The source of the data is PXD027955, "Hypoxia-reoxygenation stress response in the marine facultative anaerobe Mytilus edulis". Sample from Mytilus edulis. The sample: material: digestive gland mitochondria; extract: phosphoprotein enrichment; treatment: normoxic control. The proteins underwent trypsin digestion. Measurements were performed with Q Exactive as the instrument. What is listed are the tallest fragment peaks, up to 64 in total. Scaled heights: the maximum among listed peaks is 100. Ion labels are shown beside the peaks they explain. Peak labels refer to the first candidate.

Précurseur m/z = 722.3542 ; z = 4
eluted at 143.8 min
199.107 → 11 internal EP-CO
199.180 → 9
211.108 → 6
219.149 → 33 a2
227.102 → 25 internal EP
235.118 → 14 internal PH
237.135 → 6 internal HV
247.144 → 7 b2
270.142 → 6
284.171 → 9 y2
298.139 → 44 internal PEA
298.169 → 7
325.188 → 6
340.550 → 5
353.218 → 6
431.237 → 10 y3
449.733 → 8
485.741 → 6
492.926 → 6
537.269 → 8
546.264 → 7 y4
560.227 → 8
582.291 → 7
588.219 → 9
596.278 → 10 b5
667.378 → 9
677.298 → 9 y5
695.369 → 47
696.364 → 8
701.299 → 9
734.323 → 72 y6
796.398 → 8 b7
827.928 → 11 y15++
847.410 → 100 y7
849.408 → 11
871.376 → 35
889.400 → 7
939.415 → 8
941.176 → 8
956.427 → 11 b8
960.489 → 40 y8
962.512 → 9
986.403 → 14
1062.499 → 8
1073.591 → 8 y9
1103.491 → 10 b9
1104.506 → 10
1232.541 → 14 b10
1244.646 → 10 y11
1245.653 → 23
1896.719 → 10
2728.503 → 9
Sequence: FVDPHVTC(cam)FEPEALGNLIIGMDFHK, 99%
Modifications: carbamidomethylation on C8
Formula: C132H196N32O37S2
Theoretical neutral mass: 2885.3881 Da
Matched intensity: 59%
Bond coverage: 15 of 24
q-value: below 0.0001
Protein match: calcium/calmodulin-dependent protein kinase (MEDL_34569, A0A8S3SJZ9)
Location: 330-354
Species: Mytilus edulis
Measured neutral mass: 2885.388 Da